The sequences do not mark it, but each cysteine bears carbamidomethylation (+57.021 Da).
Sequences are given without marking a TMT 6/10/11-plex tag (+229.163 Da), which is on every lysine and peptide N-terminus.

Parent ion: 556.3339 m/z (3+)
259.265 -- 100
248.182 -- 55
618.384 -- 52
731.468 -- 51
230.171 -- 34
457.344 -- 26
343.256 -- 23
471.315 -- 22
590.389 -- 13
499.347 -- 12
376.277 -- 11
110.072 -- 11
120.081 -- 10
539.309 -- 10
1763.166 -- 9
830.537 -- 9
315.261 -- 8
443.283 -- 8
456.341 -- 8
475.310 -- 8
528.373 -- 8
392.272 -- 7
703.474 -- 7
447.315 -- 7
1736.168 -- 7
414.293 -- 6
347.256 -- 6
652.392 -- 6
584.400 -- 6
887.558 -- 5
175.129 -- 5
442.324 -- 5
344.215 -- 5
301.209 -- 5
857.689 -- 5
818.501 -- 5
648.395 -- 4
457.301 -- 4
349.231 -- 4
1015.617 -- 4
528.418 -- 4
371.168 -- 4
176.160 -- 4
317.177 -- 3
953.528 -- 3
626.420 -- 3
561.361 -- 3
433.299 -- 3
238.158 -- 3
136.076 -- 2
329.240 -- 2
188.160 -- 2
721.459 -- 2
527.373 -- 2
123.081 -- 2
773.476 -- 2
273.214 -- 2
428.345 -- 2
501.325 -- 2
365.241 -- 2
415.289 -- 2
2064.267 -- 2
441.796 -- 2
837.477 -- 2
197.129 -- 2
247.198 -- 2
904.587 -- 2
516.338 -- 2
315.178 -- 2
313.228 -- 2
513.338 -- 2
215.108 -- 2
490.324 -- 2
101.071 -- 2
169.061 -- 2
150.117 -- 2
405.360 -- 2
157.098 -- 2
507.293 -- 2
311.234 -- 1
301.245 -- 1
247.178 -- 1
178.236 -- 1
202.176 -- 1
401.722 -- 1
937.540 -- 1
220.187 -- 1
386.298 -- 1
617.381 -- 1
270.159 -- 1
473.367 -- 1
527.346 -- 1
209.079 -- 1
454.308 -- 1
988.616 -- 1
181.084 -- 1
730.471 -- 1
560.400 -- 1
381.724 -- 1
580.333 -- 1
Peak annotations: 376.277 y1, 539.309 y2, 270.159 y2++, 652.392 y3, 837.477 y5, 301.209 b1, 414.293 b2, 471.315 b3, 618.384 b4, 731.468 b5, 830.537 b6, 887.558 b7, 1015.617 b8, 273.214 a1, 386.298 a2, 590.389 a4, 703.474 a5, 101.071 Imm-Q, 120.081 Imm-F, 230.171 tag ion
Possible identities:
1. AIGFLVGQIM(diox)K | 0.90
Calculated mass: 1665.9893 Da; Precursor error: -5.7 ppm; Intensity explained: 36%; Backbone bonds with an ion: 10 of 10; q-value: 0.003; Precursor neutral mass: 1665.980 Da; Order not fixed by the main ion series: none

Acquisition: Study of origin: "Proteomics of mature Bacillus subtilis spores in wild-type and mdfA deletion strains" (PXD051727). Source species: Bacillus subtilis PY79. The sample: strain: PY79; material: mature spores; extract: high pH reversed-phase peptide fraction; fraction: 8. Protein digestion was performed with trypsin. The instrument was Orbitrap Fusion.